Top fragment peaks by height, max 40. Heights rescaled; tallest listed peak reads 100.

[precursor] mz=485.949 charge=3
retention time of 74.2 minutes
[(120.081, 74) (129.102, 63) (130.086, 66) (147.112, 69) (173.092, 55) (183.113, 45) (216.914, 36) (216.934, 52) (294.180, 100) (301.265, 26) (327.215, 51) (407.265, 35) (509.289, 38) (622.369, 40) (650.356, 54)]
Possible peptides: {"LGRPPEQVTALFK": "90%"}
Elemental formula: C67H110N18O18; Monoisotopic mass: 1454.8245 Da; Share of listed intensity explained: 76%; Bonds covered: 5 of 12; Protein's organism: Proteus mirabilis; Precursor neutral mass: 1454.825 Da
Assignments: 147.112 is y1; 294.180 is y2; 407.265 is y3; 327.215 is b3; 650.356 is b6; 129.102 is y1-H2O; 130.086 is y1-NH3; 622.369 is a6; 173.092 is int. TA; 120.081 is imm F

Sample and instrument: Species in the dataset: Candida albicans and Proteus mirabilis HI4320. Sample details: strain: HI4320; medium: KBM cell culture medium; treatment: none (unconditioned medium); time: 5 h. Proteins were proteolysed with trypsin. Acquisition was done on Q Exactive HF.